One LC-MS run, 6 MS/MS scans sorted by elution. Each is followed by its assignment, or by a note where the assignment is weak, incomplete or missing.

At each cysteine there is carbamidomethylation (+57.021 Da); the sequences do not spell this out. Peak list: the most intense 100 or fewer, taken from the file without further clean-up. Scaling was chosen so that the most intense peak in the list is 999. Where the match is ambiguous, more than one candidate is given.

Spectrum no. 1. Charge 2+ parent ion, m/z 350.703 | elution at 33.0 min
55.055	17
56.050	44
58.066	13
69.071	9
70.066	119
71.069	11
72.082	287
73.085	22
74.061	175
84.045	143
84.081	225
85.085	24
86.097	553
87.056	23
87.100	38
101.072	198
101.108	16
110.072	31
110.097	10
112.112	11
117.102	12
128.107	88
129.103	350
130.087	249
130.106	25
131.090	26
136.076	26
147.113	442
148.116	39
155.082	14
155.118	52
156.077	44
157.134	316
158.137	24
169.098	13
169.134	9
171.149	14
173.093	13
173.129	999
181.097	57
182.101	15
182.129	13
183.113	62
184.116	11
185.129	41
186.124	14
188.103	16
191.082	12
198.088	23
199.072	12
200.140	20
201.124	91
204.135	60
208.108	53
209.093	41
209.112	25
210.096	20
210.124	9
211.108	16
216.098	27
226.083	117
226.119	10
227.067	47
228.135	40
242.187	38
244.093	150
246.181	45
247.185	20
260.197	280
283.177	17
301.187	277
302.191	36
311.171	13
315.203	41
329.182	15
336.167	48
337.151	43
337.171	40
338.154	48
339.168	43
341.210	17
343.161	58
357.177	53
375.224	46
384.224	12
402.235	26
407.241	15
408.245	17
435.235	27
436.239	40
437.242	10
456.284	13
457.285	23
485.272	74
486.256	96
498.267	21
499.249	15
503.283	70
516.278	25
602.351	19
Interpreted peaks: 147.113 y1 +K; 315.203 y3 +AP; 200.140 b2 +KA; 129.103 y1-H2O; 130.087 y1-NH3; 182.129 b2-H2O; 183.113 b2-NH3; 101.108 a1; 70.066 P immonium; 84.081 K-NH3 immonium; 71.069 P immonium isotope; 85.085 K-NH3 immonium isotope; 130.106 y1-H2O isotope; 131.090 y1-NH3 isotope; 148.116 y1 isotope; 184.116 b2-NH3 isotope
Possible sequences:
1. KADAAPK (50%)
2. anything else (50%)

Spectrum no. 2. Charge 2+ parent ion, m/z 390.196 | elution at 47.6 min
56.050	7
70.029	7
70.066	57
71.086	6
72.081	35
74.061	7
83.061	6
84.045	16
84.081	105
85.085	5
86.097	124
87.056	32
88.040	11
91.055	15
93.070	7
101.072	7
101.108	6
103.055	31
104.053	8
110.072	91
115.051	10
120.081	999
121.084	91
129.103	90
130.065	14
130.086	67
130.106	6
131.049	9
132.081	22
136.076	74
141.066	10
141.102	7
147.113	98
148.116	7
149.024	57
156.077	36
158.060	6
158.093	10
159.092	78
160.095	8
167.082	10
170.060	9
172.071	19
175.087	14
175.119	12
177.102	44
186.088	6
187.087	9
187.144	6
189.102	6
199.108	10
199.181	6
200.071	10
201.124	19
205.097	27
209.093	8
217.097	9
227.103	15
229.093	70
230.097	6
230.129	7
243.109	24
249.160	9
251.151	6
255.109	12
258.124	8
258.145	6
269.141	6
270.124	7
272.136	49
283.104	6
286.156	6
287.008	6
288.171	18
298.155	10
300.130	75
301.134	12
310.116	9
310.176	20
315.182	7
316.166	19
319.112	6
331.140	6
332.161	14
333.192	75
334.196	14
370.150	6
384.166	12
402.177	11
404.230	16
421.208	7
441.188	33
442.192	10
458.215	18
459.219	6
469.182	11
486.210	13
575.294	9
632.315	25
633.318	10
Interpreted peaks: 147.113 y1 +K; 333.192 y2 +W; 404.230 y3 +A; 575.294 y5 +GN; 632.315 y6 +G; 205.097 b2 +FG; 129.103 y1-H2O; 130.086 y1-NH3; 315.182 y2-H2O; 316.166 y2-NH3; 187.087 b2-H2O; 177.102 a2; 115.051 int(GG); 158.093 int(NA-CO); 172.071 int(GN); 186.088 int(NA); 229.093 int(GGN); 230.129 int(AW-CO); 243.109 int(GNA); 258.124 int(AW); 300.130 int(GGNA); 84.081 K-NH3 immonium; 87.056 N immonium; 101.108 K immonium; 120.081 F immonium; 159.092 W immonium; 85.085 K-NH3 immonium isotope; 121.084 F immonium isotope; 130.106 y1-H2O isotope; 148.116 y1 isotope; 160.095 W immonium isotope; 230.097 int(GGN) isotope; 301.134 int(GGNA) isotope; 334.196 y2 isotope; 633.318 y6 isotope
Possible sequences:
1. FGGNAWK (99%)
Theoretical neutral mass: 778.3762 Da
Bond coverage: 5 of 6

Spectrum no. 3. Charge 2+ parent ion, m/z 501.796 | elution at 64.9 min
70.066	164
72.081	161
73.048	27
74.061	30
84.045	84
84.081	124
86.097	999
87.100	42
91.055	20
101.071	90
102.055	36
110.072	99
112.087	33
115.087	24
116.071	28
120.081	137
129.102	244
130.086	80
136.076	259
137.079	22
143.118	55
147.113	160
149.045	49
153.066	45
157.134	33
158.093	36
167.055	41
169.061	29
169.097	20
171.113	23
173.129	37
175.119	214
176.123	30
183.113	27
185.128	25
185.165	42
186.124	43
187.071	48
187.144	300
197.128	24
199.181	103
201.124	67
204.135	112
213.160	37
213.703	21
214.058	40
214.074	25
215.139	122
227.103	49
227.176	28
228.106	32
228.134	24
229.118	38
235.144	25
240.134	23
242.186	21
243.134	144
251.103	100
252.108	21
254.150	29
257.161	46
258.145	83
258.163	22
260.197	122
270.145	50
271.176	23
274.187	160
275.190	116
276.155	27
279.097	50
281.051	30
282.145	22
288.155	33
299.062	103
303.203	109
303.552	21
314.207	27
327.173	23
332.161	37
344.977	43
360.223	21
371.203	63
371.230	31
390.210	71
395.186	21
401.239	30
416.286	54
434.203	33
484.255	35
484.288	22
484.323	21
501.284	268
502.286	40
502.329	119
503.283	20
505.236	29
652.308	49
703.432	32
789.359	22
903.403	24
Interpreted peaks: 147.113 y1 +K; 204.135 y2 +G; 303.203 y3 +V; 416.286 y4 +I; 703.432 y7 +STV; 187.071 b2 +EG; 129.102 y1-H2O; 130.086 y1-NH3; 186.124 y2-H2O; 169.061 b2-H2O; 282.145 b3-H2O; 102.055 a1; 240.134 int(GLS-H2O); 258.145 int(GLS); 270.145 int(STV-H2O); 288.155 int(STV); 314.207 int(TVI); 401.239 int(LSTV); 72.081 V immonium; 74.061 T immonium; 84.045 E-H2O immonium; 84.081 K-NH3 immonium; 86.097 L/I immonium; 87.100 L/I immonium isotope
Possible sequences:
1. EGLSTVIVGK (90%)
2. TLVTDLNVK (5%)
Theoretical neutral mass: 1001.5757 Da
Bond coverage: 6 of 9

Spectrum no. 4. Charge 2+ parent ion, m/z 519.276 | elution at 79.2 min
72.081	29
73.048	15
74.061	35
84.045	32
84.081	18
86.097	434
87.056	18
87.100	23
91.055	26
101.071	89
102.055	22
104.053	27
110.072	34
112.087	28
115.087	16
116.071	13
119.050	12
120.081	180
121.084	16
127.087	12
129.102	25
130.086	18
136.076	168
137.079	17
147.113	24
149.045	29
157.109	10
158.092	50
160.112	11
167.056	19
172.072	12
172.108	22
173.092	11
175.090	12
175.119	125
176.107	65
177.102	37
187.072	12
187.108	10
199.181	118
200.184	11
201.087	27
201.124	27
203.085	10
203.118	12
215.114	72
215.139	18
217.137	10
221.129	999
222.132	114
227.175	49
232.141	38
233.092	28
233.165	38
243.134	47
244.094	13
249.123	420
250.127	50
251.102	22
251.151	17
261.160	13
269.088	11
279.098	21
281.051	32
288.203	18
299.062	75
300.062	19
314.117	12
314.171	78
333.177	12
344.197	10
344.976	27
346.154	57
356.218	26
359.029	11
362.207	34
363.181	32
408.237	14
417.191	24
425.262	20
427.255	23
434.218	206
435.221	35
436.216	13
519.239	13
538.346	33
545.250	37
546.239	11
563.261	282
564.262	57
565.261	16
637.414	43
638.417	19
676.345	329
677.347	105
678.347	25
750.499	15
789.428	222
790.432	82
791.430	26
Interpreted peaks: 175.119 y1 +R; 232.141 y2 +G; 363.181 y3 +M; 434.218 y4 +A; 563.261 y5 +E; 676.345 y6 +I; 789.428 y7 +I; 249.123 b2 +TF; 362.207 b3 +I; 157.109 y1-H2O; 158.092 y1-NH3; 215.114 y2-NH3; 346.154 y3-NH3; 417.191 y4-NH3; 545.250 y5-H2O; 546.239 y5-NH3; 344.197 b3-H2O; 74.061 a1; 221.129 a2; 173.092 int(EA-CO); 175.090 int(AM-CO); 199.181 int(II-CO); 201.087 int(EA); 203.085 int(AM); 215.139 int(IE-CO); 227.175 int(II); 233.165 int(FI-CO); 243.134 int(IE); 261.160 int(FI); 314.171 int(IEA); 356.218 int(IIE); 427.255 int(IIEA); 84.045 E-H2O immonium; 86.097 L/I immonium; 102.055 E immonium; 104.053 M immonium; 112.087 R-NH3 immonium; 120.081 F immonium; 87.100 L/I immonium isotope; 121.084 F immonium isotope; 200.184 int(II-CO) isotope; 222.132 a2 isotope; 250.127 b2 isotope; 435.221 y4 isotope; 564.262 y5 isotope; 565.261 y5 2nd isotope; 677.347 y6 isotope; 678.347 y6 2nd isotope; 790.432 y7 isotope; 791.430 y7 2nd isotope
Possible sequences:
1. TFIIEAMGR (99%)
Theoretical neutral mass: 1036.5376 Da
Bond coverage: 7 of 8

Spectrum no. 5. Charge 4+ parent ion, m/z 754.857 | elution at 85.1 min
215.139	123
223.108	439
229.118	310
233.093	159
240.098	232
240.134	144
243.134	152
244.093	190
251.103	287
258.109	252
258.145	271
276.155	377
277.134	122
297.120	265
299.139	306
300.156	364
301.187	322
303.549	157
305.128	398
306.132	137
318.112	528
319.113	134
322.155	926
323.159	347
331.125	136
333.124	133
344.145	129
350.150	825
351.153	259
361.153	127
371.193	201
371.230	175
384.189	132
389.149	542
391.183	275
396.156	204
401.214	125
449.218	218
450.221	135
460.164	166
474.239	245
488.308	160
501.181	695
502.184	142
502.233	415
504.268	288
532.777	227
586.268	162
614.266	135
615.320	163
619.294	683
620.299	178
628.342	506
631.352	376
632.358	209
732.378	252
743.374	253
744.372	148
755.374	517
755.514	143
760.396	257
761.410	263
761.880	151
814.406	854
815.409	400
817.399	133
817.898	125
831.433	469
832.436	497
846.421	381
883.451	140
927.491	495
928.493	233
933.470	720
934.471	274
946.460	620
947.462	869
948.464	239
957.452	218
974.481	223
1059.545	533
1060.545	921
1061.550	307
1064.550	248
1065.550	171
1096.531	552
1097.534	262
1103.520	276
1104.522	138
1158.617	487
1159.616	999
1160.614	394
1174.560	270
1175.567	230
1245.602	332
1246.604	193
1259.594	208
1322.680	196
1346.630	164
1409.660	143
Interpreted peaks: 276.155 y2 +EK; 391.183 y3 +D; 504.268 y4 +L; 619.294 y5 +D; 732.378 y6 +I; 846.421 y7 +N; 974.481 y8 +Q; 1103.520 y9 +E; 1174.560 y10 +A; 1245.602 y11 +A; 318.112 b3 +MAD; 389.149 b4 +A; 502.233 b5 +I; 615.320 b6 +L; 258.145 y2-H2O; 957.452 y8-NH3; 361.153 a4; 474.239 a5; 319.113 b3 isotope; 620.299 y5 isotope; 1104.522 y9 isotope; 1175.567 y10 isotope; 1246.604 y11 isotope
Possible sequences:
1. MADAILEGQQGVSNEEVAAEQNIDLDEK (99%)
Theoretical neutral mass: 3015.3979 Da
Bond coverage: 14 of 27
Probably co-isolated: WYVIDAEGQTLGR [z=2] - 350.150 b2; 449.218 b3; 631.352 y6; 760.396 y7; 831.433 y8; 946.460 y9; 1059.545 y10; 1158.617 y11

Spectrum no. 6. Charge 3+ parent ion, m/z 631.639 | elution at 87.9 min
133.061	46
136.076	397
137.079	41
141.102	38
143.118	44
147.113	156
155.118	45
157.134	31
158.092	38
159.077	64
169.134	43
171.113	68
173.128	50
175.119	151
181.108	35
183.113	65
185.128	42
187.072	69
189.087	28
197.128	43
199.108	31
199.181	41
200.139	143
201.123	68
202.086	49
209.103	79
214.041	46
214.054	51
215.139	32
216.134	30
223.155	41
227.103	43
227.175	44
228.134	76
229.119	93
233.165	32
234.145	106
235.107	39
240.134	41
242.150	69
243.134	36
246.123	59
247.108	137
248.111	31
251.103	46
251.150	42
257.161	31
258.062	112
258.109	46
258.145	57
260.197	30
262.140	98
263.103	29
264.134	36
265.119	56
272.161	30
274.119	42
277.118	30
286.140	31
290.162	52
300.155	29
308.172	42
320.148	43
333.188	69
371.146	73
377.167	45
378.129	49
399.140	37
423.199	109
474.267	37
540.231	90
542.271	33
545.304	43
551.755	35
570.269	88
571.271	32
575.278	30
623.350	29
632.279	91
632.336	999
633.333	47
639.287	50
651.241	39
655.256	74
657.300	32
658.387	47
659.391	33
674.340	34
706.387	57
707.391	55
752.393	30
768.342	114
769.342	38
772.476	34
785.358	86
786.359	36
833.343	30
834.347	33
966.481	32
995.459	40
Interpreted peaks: 147.113 y1 +K; 262.140 y2 +D; 377.167 y3 +D; 189.087 y3²⁺; 540.231 y4 +Y; 655.256 y5 +D; 768.342 y6 +L; 209.103 b2 +HA; 308.172 b3 +V; 423.199 b4 +D; 570.269 b5 +F; 657.300 b6 +S; 785.358 b7 +Q; 290.162 b3-H2O; 639.287 b6-H2O; 320.148 b6-H2O²⁺; 181.108 a2; 542.271 a5; 286.140 int(AVD); 136.076 Y immonium; 137.079 Y immonium isotope; 571.271 b5 isotope; 769.342 y6 isotope; 786.359 b7 isotope
Possible sequences:
1. HAVDFSQINILDYDDK (99%)
Theoretical neutral mass: 1891.8952 Da
Bond coverage: 12 of 15

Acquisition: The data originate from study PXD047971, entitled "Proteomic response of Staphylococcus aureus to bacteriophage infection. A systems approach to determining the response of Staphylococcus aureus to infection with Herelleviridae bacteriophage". The origin of the sample is Staphylococcus aureus. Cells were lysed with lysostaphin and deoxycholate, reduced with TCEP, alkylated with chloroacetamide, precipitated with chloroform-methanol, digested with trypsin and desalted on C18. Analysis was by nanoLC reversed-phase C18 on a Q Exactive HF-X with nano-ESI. Recorded for this sample: strain: SA191REV (sequence type 239); material: cells; medium: LB. The digesting enzyme was trypsin.